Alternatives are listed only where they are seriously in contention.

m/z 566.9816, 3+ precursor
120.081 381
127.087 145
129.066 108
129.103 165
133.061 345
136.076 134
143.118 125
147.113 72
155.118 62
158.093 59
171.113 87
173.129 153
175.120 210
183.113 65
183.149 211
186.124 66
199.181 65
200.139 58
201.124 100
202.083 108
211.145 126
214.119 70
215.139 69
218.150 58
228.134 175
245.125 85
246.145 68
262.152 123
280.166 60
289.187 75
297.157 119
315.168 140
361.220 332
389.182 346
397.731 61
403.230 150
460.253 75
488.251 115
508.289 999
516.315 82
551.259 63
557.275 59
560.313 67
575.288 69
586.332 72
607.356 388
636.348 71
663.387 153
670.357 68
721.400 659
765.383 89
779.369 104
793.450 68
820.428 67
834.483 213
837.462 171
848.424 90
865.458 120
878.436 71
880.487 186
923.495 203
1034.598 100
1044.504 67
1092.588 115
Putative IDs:
- AGVEK(+43.01)HSLLNVFVSR	0.90
Mods: carbamylation on K5
Chemical formula: C75H123N23O22
Precursor mass error: +1.0 ppm
Cleavages seen: 11 of 14
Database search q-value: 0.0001
Protein match: Na(+)-translocating NADH-quinone reductase subunit A (nqrA, Q9HZK6)
Taxon: Pseudomonas aeruginosa
Interpreted peaks: {"y1": 175.120, "y2": 262.152, "y3": 361.220, "y4": 508.289, "y5": 607.356, "y6": 721.400, "y7": 834.483, "y9": 1034.598, "y10++": 586.332, "b2": 129.066, "b3": 228.134, "b8": 865.458, "b10": 1092.588, "y1-NH3": 158.093, "y2-NH3": 245.125, "b8-NH3": 848.424, "a3": 200.139, "a8": 837.462, "int SL-CO": 173.129, "int SL-H2O": 183.113, "int NV-CO": 186.124, "int SL": 201.124, "int NV": 214.119, "int NVFV": 460.253, "Imm-F": 120.081}

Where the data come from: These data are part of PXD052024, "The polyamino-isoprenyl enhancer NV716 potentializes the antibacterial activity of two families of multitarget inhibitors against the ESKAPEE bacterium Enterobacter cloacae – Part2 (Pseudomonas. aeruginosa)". The sample was sourced from Pseudomonas aeruginosa BWHPSA046. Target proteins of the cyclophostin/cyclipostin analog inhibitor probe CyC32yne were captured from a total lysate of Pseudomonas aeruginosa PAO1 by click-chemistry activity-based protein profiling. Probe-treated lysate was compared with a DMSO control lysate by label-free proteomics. Sample conditions: strain: PAO1; material: total cell lysate; extract: streptavidin enrichment of desthiobiotin-clicked proteins. The peptides result from digestion with trypsin. The instrument was Q Exactive Plus. These are deconvoluted peaks, so an ion of higher charge, the precursor included, can appear at its 1+ m/z.